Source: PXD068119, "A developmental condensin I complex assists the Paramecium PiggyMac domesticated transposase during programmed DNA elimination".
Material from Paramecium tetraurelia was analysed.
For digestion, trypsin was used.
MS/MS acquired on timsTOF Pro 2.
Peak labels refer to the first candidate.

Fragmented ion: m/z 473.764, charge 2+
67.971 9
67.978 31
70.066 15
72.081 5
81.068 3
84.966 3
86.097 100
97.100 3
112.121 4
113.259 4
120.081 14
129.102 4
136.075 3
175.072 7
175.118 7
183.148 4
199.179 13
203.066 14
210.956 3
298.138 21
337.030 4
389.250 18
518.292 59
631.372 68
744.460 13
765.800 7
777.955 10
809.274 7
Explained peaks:
y1 +R	175.118
y3 +LT	389.250
y4 +E	518.292
y5 +L	631.372
y6 +I	744.460
b2 +DS	203.066
b3-H2O	298.138
a2	175.072
immonium L/I	86.097
Sequence: DSILELTR
Chance of being right: 0.50
Other contenders: DSILEITR (0.50)
Neutral mass: 945.513 Da